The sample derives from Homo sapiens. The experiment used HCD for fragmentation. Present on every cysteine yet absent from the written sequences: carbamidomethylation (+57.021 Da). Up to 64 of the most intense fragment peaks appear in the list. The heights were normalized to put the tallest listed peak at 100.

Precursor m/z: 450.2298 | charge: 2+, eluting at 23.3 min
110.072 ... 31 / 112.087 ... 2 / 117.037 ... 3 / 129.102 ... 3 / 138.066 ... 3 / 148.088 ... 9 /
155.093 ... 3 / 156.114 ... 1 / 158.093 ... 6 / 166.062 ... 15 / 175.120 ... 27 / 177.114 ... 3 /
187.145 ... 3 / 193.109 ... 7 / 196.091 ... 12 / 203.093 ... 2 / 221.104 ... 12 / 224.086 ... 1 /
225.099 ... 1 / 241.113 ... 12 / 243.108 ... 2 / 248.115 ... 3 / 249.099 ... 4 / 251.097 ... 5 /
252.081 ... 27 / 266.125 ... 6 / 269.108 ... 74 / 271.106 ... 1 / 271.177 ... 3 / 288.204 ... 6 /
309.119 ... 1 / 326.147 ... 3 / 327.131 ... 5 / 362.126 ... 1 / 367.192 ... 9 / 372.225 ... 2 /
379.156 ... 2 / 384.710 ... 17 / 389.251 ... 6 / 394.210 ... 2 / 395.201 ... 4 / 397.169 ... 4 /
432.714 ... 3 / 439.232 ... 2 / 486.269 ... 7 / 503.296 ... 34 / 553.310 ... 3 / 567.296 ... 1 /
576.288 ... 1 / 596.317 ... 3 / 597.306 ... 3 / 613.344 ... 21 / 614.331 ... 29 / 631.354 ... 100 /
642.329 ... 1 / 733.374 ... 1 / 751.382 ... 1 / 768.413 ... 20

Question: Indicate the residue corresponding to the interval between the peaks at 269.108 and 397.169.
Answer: Here the gap is 128.061, a match for glutamine (Q) with its residue mass of 128.059.

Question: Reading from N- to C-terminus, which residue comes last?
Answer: That is arginine (R).

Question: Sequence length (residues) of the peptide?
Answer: Length: 7 residues.

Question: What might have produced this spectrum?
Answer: MHQNTLR (0.99)

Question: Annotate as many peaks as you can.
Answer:
- 175.120: y1 +R
- 288.204: y2 +L
- 389.251: y3 +T
- 503.296: y4 +N
- 631.354: y5 +Q
- 768.413: y6 +H
- 384.710: y6^2+
- 269.108: b2 +MH
- 397.169: b3 +Q
- 158.093: y1-17
- 271.177: y2-17
- 372.225: y3-17
- 486.269: y4-17
- 613.344: y5-18
- 614.331: y5-17
- 751.382: y6-17
- 251.097: b2-18
- 379.156: b3-18
- 241.113: a2
- 243.108: int. QN
- 266.125: int. HQ
- 110.072: H immonium
- 112.087: R-17 immonium

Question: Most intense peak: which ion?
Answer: For m/z 631.354, the assignment is y5: the last 5 residues (QNTLR), charge 1+.

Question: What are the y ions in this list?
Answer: y1, y2, y3, y4, y5 and y6.

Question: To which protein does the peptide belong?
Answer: 60S ribosomal export protein NMD3 (NMD3, Q96D46), residues 181 to 187.

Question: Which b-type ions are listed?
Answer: b2 and b3.